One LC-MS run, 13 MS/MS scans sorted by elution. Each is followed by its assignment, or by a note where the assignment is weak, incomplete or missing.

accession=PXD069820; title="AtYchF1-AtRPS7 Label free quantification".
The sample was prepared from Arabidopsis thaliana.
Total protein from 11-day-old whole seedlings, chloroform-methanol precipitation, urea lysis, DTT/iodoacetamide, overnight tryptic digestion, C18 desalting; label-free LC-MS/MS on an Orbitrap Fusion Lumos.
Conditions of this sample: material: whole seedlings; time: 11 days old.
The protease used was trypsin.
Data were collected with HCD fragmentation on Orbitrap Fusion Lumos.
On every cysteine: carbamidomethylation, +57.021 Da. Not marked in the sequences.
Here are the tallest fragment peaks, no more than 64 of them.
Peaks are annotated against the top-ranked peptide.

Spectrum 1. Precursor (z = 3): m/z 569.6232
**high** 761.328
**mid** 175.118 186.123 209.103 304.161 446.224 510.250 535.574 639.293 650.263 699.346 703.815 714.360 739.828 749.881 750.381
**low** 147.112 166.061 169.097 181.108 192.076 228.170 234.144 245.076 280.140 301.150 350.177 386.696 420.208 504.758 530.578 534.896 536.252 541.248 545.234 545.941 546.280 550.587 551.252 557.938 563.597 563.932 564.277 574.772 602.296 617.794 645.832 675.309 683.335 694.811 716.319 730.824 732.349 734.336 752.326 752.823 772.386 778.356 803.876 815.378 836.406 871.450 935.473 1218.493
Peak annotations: y_1 +R = 175.118 | y_4 +YTY = 602.296 | y_5 +P = 699.346 | y_5^2 = 350.177 | y_6 +H = 836.406 | y_7 +V = 935.473 | y_10^2 +NLQ = 645.832 | y_11^2 +H = 714.360 | y_12^2 +A = 749.881 | y_13^3 +H = 545.941 | b_2 +AH = 209.103 | b_3 +A = 280.140 | b_7 = 772.386 | b_7^2 = 386.696 | b_8 +V = 871.450 | b_9^2 +H = 504.758 | a_2 = 181.108 | y_13^3 iso1 = 546.280 | y_12^2 iso1 = 750.381
Best candidate: AHAHNLQVHPYTYR (0.99)

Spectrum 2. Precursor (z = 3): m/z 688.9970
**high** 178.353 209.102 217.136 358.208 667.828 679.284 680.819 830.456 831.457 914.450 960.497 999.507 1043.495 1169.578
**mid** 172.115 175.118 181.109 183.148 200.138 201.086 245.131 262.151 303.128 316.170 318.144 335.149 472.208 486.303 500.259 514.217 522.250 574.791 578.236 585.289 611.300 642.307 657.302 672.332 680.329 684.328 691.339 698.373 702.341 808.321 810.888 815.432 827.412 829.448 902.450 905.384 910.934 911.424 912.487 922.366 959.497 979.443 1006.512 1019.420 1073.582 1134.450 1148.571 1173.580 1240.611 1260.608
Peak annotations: y_4 = 358.208 | y_5 +K = 486.303 | y_8 +DDV = 815.432 | y_9 +S = 902.450 | y_10 +P = 999.507 | y_10^2 = 500.259 | y_12 +SS = 1173.580 | y_13 +S = 1260.608 | y_17^2 = 810.888 | y_19^2 +AE = 910.934 | b_2 +ML = 245.131 | b_3 +A = 316.170 | b_10 = 979.443 | y_14-18^2 = 672.332 | a_2 = 217.136 | int PSDDV = 514.217 | int PSDDVK = 642.307
Best candidate: MLAETSATSSSPSDDVKPGGK (0.99)

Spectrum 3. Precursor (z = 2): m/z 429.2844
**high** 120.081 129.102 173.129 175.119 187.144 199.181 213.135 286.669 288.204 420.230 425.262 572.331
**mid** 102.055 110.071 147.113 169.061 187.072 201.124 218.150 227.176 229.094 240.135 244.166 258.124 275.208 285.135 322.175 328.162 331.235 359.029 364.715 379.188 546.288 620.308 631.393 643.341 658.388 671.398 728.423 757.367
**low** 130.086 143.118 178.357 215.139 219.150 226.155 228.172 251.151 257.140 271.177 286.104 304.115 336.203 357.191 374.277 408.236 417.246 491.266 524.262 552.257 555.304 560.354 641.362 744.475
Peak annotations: y_1 +K = 147.113 | y_2 +K = 275.208 | y_3 +V = 374.277 | y_4 +W = 560.354 | y_5 +A = 631.393 | y_6 +I = 744.475 | b_2 +LI = 227.176 | y_1-18 = 129.102 | y_1-17 = 130.086 | a_2 = 199.181
Best candidate: LIAWVKK (0.90)
Another precursor seems to contribute: EGVFHLR, charge 2, m/z 429.24; its peaks: y_1 = 175.119 | b_2 = 187.072 | y_2 = 288.204 | y_3 = 425.262 | y_4 = 572.331 | y_5 = 671.398 | y_6 = 728.423

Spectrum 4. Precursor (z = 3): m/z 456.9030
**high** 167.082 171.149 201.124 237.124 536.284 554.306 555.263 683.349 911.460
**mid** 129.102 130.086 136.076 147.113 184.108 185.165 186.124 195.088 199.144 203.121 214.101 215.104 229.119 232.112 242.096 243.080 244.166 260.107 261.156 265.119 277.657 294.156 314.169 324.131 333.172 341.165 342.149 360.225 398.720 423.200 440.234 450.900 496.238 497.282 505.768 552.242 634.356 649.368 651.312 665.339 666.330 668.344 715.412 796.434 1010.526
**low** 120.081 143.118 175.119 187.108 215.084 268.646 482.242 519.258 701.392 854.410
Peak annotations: y_1 +K = 147.113 | y_2 +N = 261.156 | y_3 +V = 360.225 | y_4 +H = 497.282 | y_5 +G = 554.306 | y_5^2 = 277.657 | y_6 +E = 683.349 | y_7 +I = 796.434 | y_7^2 = 398.720 | y_8 +D = 911.460 | y_9 +V = 1010.526 | y_9^2 = 505.768 | b_2 +QM = 260.107 | y_1-18 = 129.102 | y_1-17 = 130.086 | y_6-18 = 665.339 | y_6-18^2 = 333.172 | b_2-18 = 242.096 | b_2-17 = 243.080 | b_3-18 = 341.165 | b_3-17 = 342.149 | b_4-18 = 440.234 | b_5-18 = 555.263 | b_6-18 = 668.344 | b_8-18 = 854.410 | b_9-18^2 = 496.238 | a_2 = 232.112 | precursor-18^3 = 450.900 | int VV-28 = 171.149 | int VD-28 = 187.108 | int GH = 195.088 | int VV = 199.144 | int DI-28 = 201.124 | int VD = 215.104 | int DI = 229.119 | int GHV = 294.156 | int EGH = 324.131 | int EGHV = 423.200
Best candidate: QMVVDIEGHVNK (0.99)

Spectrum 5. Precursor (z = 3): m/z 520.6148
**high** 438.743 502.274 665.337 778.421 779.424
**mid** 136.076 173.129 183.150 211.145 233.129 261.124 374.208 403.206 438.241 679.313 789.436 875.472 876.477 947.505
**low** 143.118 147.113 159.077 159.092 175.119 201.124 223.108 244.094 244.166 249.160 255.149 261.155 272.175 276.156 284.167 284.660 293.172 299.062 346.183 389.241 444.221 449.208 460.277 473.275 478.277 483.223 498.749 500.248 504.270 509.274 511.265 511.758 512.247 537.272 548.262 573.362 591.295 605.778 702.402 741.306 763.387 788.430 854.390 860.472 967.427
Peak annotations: y_1 +K = 147.113 | y_2 +E = 276.156 | y_3 +L = 389.241 | y_4 +A = 460.277 | y_5 +L = 573.362 | y_6 +E = 702.402 | y_7 +S = 789.436 | y_8 +A = 860.472 | y_9 +S = 947.505 | b_4 = 500.248 | b_4-17 = 483.223
Best candidate: QKNEISASELALEK (0.90)
Another precursor seems to contribute: YPIYVGGNR, charge 2, m/z 519.77; its peaks: y_1 = 175.119 | b_2 = 261.124 | y_3 = 346.183 | b_3 = 374.208 | y_4 = 403.206 | y_5 = 502.274 | b_4 = 537.272 | y_6 = 665.337 | y_7 = 778.421 | y_8 = 875.472

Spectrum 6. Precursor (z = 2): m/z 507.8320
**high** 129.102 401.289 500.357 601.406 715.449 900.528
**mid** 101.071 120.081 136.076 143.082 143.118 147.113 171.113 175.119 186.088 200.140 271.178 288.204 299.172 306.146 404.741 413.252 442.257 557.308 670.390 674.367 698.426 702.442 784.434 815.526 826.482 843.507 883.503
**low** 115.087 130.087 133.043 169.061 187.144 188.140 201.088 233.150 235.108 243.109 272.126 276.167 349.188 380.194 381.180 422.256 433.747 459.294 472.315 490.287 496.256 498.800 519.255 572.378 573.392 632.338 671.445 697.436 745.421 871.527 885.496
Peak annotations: y_1 +K = 147.113 | y_6 = 702.442 | y_7 +I = 815.526 | y_8^2 +K = 472.315 | b_2 +AK = 200.140 | y_1-18 = 129.102 | y_1-17 = 130.087
Best candidate: AKIEITLVK (0.90)
Another precursor seems to contribute: DGVILGADTR, charge 2, m/z 508.77; its peaks: y_1 = 175.119 | b_3 = 272.126 | y_2 = 276.167 | y_5 = 519.255 | y_6 = 632.338 | y_7 = 745.421

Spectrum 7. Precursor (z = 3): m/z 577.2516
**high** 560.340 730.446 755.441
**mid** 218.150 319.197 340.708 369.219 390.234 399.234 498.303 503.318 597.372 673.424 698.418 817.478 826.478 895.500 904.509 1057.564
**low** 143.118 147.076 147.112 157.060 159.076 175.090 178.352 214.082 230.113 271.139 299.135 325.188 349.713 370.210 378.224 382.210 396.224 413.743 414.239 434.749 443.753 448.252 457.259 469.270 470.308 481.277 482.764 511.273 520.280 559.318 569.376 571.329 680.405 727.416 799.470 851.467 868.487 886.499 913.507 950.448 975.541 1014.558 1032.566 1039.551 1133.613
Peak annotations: y_7 = 950.448 | a_2 = 175.090
Best candidate: MAADNNYFHEQFSR (0.60) / other (0.40)

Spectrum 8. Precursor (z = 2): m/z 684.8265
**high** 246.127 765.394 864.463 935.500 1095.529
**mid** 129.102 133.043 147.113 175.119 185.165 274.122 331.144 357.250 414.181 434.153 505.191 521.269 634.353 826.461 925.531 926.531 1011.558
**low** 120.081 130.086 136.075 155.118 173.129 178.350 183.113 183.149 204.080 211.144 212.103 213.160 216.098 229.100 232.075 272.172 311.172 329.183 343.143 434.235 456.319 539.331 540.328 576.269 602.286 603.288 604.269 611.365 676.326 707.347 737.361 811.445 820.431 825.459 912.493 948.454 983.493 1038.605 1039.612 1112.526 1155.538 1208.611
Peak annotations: y_1 +R = 175.119 | y_4 +STA = 434.235 | y_5 +S = 521.269 | y_6 +L = 634.353 | y_7 +M = 765.394 | y_8 +V = 864.463 | y_9 +A = 935.500 | y_10 +C = 1095.529 | y_11 +L = 1208.611 | b_2 +CL = 274.122 | b_3 +C = 434.153 | b_4 +A = 505.191 | a_1 = 133.043 | a_2 = 246.127 | int CA-28 = 204.080 | int CA = 232.075 | int CAV = 331.144
Best candidate: CLCAVMLSSTAR (0.99)

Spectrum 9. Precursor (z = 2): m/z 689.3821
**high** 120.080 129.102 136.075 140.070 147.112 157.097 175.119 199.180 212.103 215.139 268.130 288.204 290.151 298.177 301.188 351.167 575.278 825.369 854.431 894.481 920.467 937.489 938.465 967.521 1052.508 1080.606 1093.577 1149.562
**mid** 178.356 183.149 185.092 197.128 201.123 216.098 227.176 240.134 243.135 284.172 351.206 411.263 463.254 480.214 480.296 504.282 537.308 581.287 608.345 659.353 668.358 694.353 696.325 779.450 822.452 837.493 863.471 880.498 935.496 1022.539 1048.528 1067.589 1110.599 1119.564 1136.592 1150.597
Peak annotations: y_1 +K = 147.112 | y_2 +H = 284.172 | y_4 +PV = 480.296 | y_7 +EMN = 854.431 | y_8 +L = 967.521 | y_9 +L = 1080.606 | b_2 +SP = 185.092 | b_3 +I = 298.177 | b_4 +L = 411.263 | y_1-18 = 129.102 | a_2 = 157.097
Best candidate: SPILLEMNPVHK (0.99)

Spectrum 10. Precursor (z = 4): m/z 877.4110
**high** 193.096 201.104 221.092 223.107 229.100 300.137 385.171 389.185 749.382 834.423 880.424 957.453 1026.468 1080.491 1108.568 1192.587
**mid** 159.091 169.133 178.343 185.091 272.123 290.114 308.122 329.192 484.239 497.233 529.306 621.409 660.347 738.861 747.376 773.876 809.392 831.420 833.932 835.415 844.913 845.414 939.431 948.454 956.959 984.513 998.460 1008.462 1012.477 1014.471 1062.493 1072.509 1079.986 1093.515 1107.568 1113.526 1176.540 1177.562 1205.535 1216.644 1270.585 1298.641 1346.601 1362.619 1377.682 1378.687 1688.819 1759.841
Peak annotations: y_3 +GPR = 329.192 | y_5 +TV = 529.306 | y_6 +M = 660.347 | y_7 +S = 747.376 | y_8 +S = 834.423 | y_9 +N = 948.454 | y_10 +N = 1062.493 | y_11 +N = 1176.540 | y_12 +W = 1362.619 | b_8 = 939.431 | b_9 +S = 1026.468 | b_11 +PF = 1270.585 | b_9-18 = 1008.462 | b_19-18^2 = 1014.471 | a_9 = 998.460 | immonium W = 159.091
Best candidate: YRPASSYNSPFFTTNSGAPVWNNNSSMTVGPR (0.90)
Another precursor seems to contribute: AVEIHHGWYVPDAAAAAPSEAVPMAA, charge 3, m/z 877.76; its peaks: y_4 = 389.185 | b_9 = 1093.515 | b_10 = 1192.587 | b_16 = 1688.819 | b_17 = 1759.841

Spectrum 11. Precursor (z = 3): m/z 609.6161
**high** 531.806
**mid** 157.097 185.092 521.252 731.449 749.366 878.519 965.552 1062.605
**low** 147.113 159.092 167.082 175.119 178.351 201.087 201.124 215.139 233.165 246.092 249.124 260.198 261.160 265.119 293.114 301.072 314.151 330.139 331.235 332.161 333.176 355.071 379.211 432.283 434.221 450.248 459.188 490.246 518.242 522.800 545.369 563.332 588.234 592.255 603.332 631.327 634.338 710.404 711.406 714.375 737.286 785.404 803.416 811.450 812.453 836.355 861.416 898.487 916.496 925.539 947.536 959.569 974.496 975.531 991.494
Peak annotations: y_1 +R = 175.119 | y_3 +MQ = 434.221 | y_4 +S = 521.252 | y_5 +I = 634.338 | y_6 +D = 749.366 | y_8 +LE = 991.494 | b_6 = 737.286 | b_7 +V = 836.355 | b_4-18 = 459.188 | b_5-18 = 588.234 | a_2 = 249.124
Best candidate: EFAEEMVLEDISMQR (0.90)
Another precursor seems to contribute: GVPSFWLTALK, charge 2, m/z 609.85; its peaks: y_1 = 147.113 | b_2 = 157.097 | y_2 = 260.198 | y_3 = 331.235 | y_4 = 432.283 | y_5 = 545.369 | y_6 = 731.449 | y_7 = 878.519 | y_8 = 965.552 | y_9 = 1062.605

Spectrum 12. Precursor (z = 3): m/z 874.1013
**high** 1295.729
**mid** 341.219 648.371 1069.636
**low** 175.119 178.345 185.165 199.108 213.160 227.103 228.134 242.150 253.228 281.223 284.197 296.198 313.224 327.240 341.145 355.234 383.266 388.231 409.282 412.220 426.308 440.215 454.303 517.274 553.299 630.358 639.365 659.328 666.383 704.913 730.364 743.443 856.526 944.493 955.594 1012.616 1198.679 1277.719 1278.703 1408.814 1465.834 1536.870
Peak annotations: y_1 +R = 175.119 | y_6 = 659.328 | y_7 +A = 730.364 | y_9 +TL = 944.493
Best candidate: TVSCADMLTIAAQQSVTLAGGPSWR (0.60) / other (0.40)
Another precursor seems to contribute: LVAGLPEGGVLLLENVR, charge 2, m/z 875.02; its peaks: b_2 = 213.160 | b_3 = 284.197 | b_4 = 341.219 | y_3 = 388.231 | b_5 = 454.303 | y_4 = 517.274 | y_5 = 630.358 | y_6 = 743.443 | y_7 = 856.526 | y_8 = 955.594 | y_9 = 1012.616 | y_10 = 1069.636 | y_11 = 1198.679 | y_12 = 1295.729 | y_13 = 1408.814 | y_14 = 1465.834 | y_15 = 1536.870

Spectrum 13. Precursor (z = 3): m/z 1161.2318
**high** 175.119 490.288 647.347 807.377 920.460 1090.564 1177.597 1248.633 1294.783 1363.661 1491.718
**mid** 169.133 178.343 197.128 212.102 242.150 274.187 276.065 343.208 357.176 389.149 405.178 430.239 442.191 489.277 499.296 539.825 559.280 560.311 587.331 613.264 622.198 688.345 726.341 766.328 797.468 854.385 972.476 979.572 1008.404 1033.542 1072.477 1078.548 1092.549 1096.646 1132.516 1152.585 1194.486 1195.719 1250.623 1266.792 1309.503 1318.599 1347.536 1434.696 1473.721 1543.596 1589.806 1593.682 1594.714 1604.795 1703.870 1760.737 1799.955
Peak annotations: y_1 +R = 175.119 | y_3 +PA = 343.208 | y_4 +S = 430.239 | y_5 +E = 559.280 | y_9 = 1008.404 | y_10 +W = 1194.486 | y_11 +D = 1309.503 | y_13 +SF = 1543.596 | b_5 = 587.331 | b_7 +PI = 797.468 | b_9^2 +LS = 499.296 | b_10 +V = 1096.646 | b_11 +V = 1195.719 | b_12 +V = 1294.783 | b_9-18 = 979.572 | b_9-18^2 = 490.288 | b_10-18^2 = 539.825 | a_12 = 1266.792
Best candidate: YRPAVPILSVVVPVMTTDSFDWSCSDESPAR (0.90)
Another precursor seems to contribute: FVPSQEGNICSVCDLAVIGADASGLLCSASQVR, charge 3, m/z 1160.89; its peaks: y_2 = 274.187 | y_4 = 489.277 | y_5 = 560.311 | y_6 = 647.347 | y_7 = 807.377 | y_8 = 920.460 | b_9 = 972.476 | y_9 = 1033.542 | y_10 = 1090.564 | y_11 = 1177.597 | y_12 = 1248.633 | b_12 = 1318.599 | y_13 = 1363.661 | y_14 = 1434.696 | y_15 = 1491.718 | y_16 = 1604.795 | y_17 = 1703.870